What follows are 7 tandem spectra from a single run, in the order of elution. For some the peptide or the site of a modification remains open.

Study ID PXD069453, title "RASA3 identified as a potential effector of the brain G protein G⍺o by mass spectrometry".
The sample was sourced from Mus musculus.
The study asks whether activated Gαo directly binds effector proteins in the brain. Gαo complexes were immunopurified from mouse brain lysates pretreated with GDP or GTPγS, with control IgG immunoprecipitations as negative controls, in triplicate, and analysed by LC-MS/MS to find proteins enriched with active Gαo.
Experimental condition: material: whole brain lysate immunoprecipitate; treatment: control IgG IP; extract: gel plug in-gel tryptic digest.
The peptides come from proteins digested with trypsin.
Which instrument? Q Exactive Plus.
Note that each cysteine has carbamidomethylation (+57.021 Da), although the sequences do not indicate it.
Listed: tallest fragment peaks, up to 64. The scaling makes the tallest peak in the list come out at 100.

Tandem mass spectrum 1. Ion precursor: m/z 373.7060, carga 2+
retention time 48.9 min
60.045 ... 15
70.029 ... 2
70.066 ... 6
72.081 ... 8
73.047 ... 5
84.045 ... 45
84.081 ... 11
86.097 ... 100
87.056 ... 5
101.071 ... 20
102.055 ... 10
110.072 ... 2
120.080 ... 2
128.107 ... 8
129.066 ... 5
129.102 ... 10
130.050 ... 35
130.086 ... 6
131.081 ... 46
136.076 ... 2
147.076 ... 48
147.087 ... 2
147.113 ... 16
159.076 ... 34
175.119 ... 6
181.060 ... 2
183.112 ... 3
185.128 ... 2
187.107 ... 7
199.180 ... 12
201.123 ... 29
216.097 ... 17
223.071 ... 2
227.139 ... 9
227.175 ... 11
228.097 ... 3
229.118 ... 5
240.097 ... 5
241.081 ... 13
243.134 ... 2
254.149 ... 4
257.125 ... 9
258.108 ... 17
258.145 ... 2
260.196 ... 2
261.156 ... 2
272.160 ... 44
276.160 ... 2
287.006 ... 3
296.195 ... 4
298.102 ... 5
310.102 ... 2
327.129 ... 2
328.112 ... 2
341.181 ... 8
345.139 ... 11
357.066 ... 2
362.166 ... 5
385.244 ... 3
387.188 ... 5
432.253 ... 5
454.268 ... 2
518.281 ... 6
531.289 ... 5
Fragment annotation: 60.05 is a1, 84.05 is Q-NH3 immonium, 86.10 is L/I immonium, 101.07 is Q immonium, 129.07 is y1-H2O, 130.05 is y1-NH3, 131.08 is a2, 147.08 is y1, 159.08 is b2, 183.11 is int LS-H2O, 185.13 is int AL, 199.18 is int LL-CO, 201.12 is int LS, 216.10 is int SQ, 227.18 is int LL, 254.15 is b3-H2O, 257.13 is y2-H2O, 258.11 is y2-NH3, 272.16 is b3, 345.14 is y3-NH3, 362.17 is y3, 385.24 is b4, 454.27 is b5-H2O
ID: SALLSQQ, 0.70

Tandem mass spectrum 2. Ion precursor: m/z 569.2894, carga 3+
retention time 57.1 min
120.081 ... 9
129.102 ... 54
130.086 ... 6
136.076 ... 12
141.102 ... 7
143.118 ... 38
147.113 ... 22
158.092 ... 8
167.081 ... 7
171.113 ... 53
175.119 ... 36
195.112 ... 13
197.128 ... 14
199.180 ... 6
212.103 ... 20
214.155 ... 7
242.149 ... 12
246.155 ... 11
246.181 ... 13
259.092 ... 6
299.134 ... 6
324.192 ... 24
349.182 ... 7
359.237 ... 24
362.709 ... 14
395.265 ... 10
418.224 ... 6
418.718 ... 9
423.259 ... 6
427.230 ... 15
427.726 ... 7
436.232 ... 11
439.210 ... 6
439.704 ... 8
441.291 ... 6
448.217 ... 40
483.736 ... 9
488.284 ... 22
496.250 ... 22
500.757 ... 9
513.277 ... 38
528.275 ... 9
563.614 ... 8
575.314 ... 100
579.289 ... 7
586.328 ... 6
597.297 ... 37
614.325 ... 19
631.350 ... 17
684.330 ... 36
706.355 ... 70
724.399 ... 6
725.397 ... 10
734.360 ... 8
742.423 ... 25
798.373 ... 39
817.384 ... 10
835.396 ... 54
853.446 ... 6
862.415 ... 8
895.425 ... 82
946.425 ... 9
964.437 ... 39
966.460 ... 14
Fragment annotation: 158.09 is y1-NH3, 175.12 is y1, 214.16 is a2, 242.15 is b2, 246.16 is y2, 259.09 is int EE, 359.24 is y3, 362.71 is b6-H2O 2+, 427.23 is b7-H2O 2+, 427.73 is b7-NH3 2+, 436.23 is b7 2+, 488.28 is y4, 496.25 is b4-NH3, 500.76 is b8 2+, 513.28 is b4, 563.61 is precursor-NH3 3+, 575.31 is y5, 586.33 is a5, 597.30 is y10 2+, 614.33 is b5, 706.36 is y6, 725.40 is b6-NH3, 742.42 is b6, 817.38 is y7-H2O, 835.40 is y7, 853.45 is b7-H2O, 946.43 is y8-H2O, 964.44 is y8
ID: QLRDTKEEMSELAR, 0.99
Mods: none

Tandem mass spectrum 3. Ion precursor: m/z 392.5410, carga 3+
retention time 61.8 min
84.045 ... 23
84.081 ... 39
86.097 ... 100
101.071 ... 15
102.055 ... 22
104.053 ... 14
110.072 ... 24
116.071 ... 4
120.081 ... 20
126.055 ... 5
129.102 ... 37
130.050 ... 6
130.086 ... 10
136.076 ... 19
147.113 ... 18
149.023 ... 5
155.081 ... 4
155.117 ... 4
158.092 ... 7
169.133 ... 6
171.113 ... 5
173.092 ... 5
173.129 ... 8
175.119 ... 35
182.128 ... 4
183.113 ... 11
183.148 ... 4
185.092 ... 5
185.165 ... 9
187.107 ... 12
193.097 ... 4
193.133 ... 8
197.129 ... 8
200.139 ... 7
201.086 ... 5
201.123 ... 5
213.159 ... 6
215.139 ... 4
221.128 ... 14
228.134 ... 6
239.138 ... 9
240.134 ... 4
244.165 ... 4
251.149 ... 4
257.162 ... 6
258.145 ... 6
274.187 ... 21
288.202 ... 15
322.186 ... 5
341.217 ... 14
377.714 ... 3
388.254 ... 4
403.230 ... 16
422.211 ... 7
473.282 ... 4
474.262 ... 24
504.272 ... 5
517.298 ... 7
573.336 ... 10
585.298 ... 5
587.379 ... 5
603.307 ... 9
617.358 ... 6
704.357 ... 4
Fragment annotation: 84.05 is E-H2O immonium, 86.10 is L/I immonium, 101.07 is Q immonium, 102.06 is E immonium, 104.05 is M immonium, 158.09 is y1-NH3, 175.12 is y1, 185.17 is a2, 213.16 is b2, 257.16 is y2-NH3, 274.19 is y2, 341.22 is b3, 403.23 is y3, 474.26 is y4, 585.30 is y5-H2O, 603.31 is y5, 704.36 is y6
ID: IVQMTEAEVR, 0.99
Mods: none

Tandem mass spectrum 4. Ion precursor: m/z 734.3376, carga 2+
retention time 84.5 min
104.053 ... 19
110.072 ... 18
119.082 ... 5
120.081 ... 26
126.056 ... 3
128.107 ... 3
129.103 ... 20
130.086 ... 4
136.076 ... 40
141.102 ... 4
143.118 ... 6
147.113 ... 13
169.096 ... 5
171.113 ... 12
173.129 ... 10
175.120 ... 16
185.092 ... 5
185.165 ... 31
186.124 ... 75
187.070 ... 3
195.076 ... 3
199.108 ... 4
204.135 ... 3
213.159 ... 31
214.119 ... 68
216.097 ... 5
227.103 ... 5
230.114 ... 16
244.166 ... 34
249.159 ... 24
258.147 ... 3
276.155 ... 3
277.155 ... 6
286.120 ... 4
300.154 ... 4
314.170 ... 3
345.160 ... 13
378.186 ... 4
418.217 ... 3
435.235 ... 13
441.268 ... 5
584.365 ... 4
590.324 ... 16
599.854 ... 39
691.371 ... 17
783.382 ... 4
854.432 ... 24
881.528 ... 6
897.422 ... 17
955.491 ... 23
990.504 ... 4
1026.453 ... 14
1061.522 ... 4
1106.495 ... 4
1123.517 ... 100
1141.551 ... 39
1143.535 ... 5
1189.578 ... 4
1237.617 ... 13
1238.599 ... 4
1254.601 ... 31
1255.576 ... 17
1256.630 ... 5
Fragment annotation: 104.05 is M immonium, 120.08 is F immonium, 136.08 is Y immonium, 175.12 is y1, 186.12 is a2, 199.11 is int PE-CO, 214.12 is b2, 227.10 is int PE, 345.16 is b3, 435.24 is y3, 783.38 is y6, 897.42 is y7, 1106.50 is y9-NH3, 1123.52 is y9
ID: NVMPENSNFPYR, 0.99
Mods: none

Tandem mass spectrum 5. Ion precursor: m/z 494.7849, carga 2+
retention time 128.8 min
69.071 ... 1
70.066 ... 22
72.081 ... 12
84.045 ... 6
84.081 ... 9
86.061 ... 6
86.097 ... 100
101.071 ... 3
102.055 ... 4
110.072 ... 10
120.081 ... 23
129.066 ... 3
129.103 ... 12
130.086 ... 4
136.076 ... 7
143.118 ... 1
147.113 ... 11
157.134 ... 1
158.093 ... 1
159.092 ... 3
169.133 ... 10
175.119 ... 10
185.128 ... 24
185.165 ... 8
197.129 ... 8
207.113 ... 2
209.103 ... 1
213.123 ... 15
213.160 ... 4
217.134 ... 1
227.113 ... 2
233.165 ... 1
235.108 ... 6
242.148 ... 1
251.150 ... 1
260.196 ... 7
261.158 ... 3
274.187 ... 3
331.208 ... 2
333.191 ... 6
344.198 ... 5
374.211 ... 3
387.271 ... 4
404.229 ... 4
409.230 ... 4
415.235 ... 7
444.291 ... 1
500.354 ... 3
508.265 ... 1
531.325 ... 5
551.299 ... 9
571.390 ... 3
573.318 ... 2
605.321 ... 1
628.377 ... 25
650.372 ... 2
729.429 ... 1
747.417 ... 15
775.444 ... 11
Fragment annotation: 70.07 is P immonium, 72.08 is V immonium, 84.08 is K-NH3 immonium, 86.10 is L/I immonium, 101.07 is a2, 120.08 is F immonium, 129.07 is b2, 129.10 is y1-H2O, 130.09 is y1-NH3, 147.11 is y1, 159.09 is W immonium, 169.13 is int PV-CO, 197.13 is int PV, 242.15 is b3, 333.19 is y2, 344.20 is int PVF, 374.21 is y6 2+, 404.23 is y3, 415.24 is int PVFA, 551.30 is y4, 650.37 is y5, 747.42 is y6
ID: AGIPVFAWK, 0.99
Mods: none

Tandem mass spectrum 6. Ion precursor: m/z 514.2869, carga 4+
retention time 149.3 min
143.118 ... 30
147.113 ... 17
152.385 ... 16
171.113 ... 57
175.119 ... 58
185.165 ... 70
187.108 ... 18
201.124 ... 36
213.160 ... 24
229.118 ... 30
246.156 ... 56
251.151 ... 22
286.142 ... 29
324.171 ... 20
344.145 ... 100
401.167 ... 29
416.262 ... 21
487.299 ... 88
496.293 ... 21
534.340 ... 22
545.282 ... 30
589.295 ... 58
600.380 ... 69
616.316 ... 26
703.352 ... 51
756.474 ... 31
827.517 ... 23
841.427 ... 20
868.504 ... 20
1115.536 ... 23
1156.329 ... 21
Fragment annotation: 175.12 is y1, 185.17 is a2, 213.16 is b2, 416.26 is y3, 487.30 is y4, 600.38 is y5, 756.47 is y7, 827.52 is y8
ID: VIESTQGLGNDLAGVLALQR, 0.90
Mods: none

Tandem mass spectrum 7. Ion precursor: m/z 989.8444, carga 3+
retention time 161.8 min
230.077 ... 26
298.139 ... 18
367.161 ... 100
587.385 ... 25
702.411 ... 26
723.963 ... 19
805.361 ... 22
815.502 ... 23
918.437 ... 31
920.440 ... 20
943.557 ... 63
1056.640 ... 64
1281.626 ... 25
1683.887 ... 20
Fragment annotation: 367.16 is int PPGD, 587.39 is y5, 702.41 is y6, 805.36 is b8, 815.50 is y7, 918.44 is b9, 943.56 is y8, 1056.64 is y9, 1683.89 is y15
ID: VSSSSELDLPPGDPCEAGLLQLDVSLLR, 0.90
Mods: only the fixed ones